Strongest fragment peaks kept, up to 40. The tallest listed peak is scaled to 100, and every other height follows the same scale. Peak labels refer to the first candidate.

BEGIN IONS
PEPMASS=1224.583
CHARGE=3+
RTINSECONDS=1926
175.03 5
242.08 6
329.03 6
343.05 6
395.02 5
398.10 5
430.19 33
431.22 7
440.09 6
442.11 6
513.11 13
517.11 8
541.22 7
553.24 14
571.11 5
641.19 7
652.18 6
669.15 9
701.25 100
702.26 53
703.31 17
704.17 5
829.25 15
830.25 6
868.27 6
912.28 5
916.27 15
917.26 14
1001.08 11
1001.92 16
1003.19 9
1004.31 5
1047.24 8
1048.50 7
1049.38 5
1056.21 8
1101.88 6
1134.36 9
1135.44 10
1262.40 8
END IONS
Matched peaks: y1+ 175.03 | y4+ 430.19 | y5+ 517.11 | y7+ 701.25 | y8+ 829.25 | y9+ 916.27 | y10+ 1047.24 | y11+ 1134.36 | y12+ 1262.40 | y19++ 1001.08 | b5+ 571.11 | b9+ 1003.19 | b4-H2O+ 440.09 | b5-H2O+ 553.24 | b6-NH3+ 641.19 | y4+ 13C 431.22 | y7+ 13C 702.26 | y8+ 13C 830.25 | b9+ 13C 1004.31
Peptide call: ESLQLSGC[+57.0215]QPETNVQPSVNDLLQSMSQPSSPASR
Estimated probability: 0.90
Molecular formula: C150H247N45O58S2 | Calculated mass: 3670.7203 Da | Share of listed intensity explained: 66% | Bond coverage: 12 of 33 | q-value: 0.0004 | From protein: Host cell factor (Hcf, Q9V4C8) | Protein positions: 497-530 | Species: Drosophila melanogaster | Residues whose order the peaks leave open: E1-L5, S6-Q9, P10-Q15, P16-L22, P28-S29, P31-S33

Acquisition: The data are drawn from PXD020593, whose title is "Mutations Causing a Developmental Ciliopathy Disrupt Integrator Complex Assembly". Species listed for the study: Drosophila melanogaster and Homo sapiens. Conditions of this sample: strain: S2. The proteins had been digested by trypsin. Spectrometer: Orbitrap Fusion. Low-resolution MS/MS; allow 0.5 m/z on fragment masses.